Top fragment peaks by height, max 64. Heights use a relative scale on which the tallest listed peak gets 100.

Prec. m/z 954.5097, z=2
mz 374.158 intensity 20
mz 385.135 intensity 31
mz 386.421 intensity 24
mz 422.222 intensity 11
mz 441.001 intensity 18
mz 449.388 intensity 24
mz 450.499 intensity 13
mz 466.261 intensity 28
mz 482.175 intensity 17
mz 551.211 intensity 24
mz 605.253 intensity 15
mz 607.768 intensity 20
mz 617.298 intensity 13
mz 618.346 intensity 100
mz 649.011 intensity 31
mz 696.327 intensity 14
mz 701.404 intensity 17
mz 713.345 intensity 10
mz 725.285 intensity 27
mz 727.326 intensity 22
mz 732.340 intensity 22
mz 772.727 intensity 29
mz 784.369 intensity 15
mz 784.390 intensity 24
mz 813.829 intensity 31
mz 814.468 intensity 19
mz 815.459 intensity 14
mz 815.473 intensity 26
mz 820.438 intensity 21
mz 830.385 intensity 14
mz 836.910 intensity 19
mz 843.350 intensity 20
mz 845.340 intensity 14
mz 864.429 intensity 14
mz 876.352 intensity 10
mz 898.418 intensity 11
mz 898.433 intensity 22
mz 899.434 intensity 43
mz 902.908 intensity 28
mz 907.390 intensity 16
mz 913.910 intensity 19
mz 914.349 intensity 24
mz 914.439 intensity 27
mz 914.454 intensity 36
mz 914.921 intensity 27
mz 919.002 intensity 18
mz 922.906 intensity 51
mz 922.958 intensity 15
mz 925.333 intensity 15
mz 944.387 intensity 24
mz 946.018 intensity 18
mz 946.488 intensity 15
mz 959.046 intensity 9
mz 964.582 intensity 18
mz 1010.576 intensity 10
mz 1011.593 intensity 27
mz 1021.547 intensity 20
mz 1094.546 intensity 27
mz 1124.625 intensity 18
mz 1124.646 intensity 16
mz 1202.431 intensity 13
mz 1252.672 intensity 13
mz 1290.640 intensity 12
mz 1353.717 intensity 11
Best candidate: APTASDLQNPVPVPVSSTK
Confidence in the match: 90%
Formula: C83H138N22O29
Calculated monoisotopic mass: 1907.0000 Da
Mass error: +2.5 ppm
Bond coverage: 7 of 18
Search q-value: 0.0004
Neutral mass: 1907.005 Da
Residues the ladder does not order: P2-L7, P10-V11, P12-V13, P14-V15, S16-K19
Assignments:
  422.222 y4
  618.346 y6
  784.390 b8
  814.468 y8
  898.433 b9
  919.002 y18++
  1010.576 y10
  1094.546 b11
  1124.625 y11
  1252.672 y12

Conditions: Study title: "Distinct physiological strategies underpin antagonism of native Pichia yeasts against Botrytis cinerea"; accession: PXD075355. Organisms in this study: Pichia kudriavzevii and Pichia kluyveri. Recorded for this sample: material: cells from culture; treatment: mono-culture. The peptides result from digestion with trypsin. Source instrument: timsTOF Pro.